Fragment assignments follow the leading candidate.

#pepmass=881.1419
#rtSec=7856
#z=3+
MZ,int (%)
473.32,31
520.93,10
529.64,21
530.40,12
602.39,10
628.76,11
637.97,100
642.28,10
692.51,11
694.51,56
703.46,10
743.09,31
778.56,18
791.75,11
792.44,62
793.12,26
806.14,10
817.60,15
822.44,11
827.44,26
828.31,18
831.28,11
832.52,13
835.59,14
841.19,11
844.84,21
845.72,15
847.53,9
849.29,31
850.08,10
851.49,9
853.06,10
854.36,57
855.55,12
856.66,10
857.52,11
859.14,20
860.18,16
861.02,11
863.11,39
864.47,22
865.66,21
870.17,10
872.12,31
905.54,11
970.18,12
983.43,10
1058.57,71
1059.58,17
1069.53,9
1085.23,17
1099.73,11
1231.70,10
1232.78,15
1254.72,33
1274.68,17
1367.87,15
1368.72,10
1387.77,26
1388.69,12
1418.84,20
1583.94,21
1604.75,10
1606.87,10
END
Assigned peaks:
m/z 637.97: b9^2
m/z 1058.57: y7 or b7
m/z 792.44: y12^2 or b12^2
m/z 694.51: b10^2
m/z 1254.72: y9
m/z 473.32: y2
m/z 743.09: b11^2
m/z 1387.77: b10
m/z 864.47: b5
m/z 1583.94: y12 or b12
m/z 1274.68: b9
m/z 1085.23: b17^2
m/z 1367.87: y10
m/z 832.52: y5
m/z 970.18: b15^2
m/z 1388.69: b10 iso1
m/z 905.54: b14^2
m/z 841.19: y13^2 or b13^2
m/z 1368.72: y10 iso1
m/z 703.46: y4
m/z 602.39: y3
What it could be:
1. (+229.16)-YRSEVPPTDIPVPEETEPK(+229.16) (prob. 99%)
Precursor mass error: -0.5 ppm
Matched intensity: 46%
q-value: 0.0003
Observed mass: 2640.404 Da
Order taken from the database: Y1-V5, P6-D9, V12-E14, P18-K19

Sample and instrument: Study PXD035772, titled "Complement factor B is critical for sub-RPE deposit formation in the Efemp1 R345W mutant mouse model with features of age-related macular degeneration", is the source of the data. The specimen is from Mus musculus. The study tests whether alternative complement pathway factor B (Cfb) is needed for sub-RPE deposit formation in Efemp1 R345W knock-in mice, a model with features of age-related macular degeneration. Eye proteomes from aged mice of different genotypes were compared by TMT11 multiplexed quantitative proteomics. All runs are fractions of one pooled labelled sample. Cleavage enzyme: trypsin. How were the spectra acquired? On Orbitrap Fusion Lumos, using CID. Fragment masses are of low resolution, good to about 0.5 m/z.